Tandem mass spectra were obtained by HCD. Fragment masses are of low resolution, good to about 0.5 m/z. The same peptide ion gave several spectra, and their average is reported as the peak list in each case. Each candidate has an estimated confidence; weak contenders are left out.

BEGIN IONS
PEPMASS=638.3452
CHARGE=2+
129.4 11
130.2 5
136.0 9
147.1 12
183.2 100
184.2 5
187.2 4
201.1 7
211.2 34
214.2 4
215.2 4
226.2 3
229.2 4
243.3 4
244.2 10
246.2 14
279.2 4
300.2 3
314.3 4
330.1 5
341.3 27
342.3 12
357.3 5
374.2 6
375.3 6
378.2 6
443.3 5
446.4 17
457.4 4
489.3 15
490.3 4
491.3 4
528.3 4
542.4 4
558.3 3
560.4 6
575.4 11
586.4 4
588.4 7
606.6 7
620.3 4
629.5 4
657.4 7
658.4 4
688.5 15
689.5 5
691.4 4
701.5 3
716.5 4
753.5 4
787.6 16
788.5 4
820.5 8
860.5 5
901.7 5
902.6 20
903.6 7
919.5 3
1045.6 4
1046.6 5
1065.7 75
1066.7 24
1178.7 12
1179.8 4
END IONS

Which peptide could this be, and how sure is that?
PIYDVLEAEVK (confidence 99%)

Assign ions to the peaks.
y1 (147.1) | y2 (246.2) | y3 (375.3) | y4 (446.4) | y5 (575.4) | y6 (688.5) | y7 (787.6) | y8 (902.6) | y9 (1065.7) | y10 (1178.7) | b2 (211.2) | b3 (374.2) | b4 (489.3) | b5 (588.4) | b6 (701.5) | y1-17 (130.2) | y2-17 (229.2) | y5-17 (558.3) | a2 (183.2) | a5 (560.4) | precursor-18^2+ (629.5) | Imm-Y (136.0) | b4 M+1 (490.3) | y6 M+1 (689.5) | y7 M+1 (788.5) | y8 M+1 (903.6) | y9 M+1 (1066.7) | y10 M+1 (1179.8)

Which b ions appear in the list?
b2, b3, b4, b5 and b6.

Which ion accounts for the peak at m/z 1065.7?
The ion at m/z 1065.7 is y9, corresponding to the last 9 residues (YDVLEAEVK), charge 1+.